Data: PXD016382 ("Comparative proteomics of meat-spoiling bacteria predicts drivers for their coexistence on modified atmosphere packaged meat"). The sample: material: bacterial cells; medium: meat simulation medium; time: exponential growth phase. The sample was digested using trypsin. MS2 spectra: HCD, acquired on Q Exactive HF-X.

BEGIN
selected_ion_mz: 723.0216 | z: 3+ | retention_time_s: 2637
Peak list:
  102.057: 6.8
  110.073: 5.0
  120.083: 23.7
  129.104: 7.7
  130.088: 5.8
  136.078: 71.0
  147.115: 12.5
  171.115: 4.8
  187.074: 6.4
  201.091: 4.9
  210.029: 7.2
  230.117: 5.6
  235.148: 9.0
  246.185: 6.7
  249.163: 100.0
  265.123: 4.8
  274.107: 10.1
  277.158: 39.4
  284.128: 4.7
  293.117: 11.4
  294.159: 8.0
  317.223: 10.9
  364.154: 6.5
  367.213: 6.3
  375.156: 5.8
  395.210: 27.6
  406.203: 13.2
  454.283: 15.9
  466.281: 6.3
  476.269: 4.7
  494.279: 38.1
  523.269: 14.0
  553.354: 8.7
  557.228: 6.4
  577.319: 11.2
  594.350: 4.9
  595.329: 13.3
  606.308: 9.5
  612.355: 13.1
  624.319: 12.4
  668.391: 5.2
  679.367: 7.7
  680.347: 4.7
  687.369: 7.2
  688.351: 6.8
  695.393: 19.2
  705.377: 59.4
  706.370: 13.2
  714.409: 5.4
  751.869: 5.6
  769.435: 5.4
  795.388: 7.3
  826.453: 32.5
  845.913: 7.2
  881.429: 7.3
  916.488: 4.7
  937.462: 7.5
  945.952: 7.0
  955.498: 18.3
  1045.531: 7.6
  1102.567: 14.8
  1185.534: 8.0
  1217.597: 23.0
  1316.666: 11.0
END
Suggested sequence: LYEATSGEVDFEGTDVHAVK (99%)
Calculated monoisotopic mass: 2166.0117 Da; Intensity explained: 59%; Cleavages seen: 16 of 19; Protein match: ABC transporter ATP-binding protein (oppF, A0A1D2KE04); Location: 62-81; Protein's organism: Brochothrix thermosphacta; Observed mass: 2166.043 Da
Peaks accounted for: Imm-E 102.057, Imm-H 110.073, Imm-F 120.083, y1-H2O 129.104, y1-NH3 130.088, Imm-Y 136.078, y1 147.115, internal AV 171.115, internal GE 187.074, internal EA 201.091, y2 246.185, a2 249.163, internal YE-CO 265.123, internal SGE 274.107, b2 277.158, internal YE 293.117, y3 317.223, internal YEA 364.154, internal TSGE 375.156, b3 406.203, y4 454.283, y5 553.354, y14++ 751.869, y7 769.435, y15++ 795.388, y8 826.453, y16++ 845.913, y17++ 881.429, y18++ 945.952, y9 955.498, y10 1102.567, y11 1217.597, y12 1316.666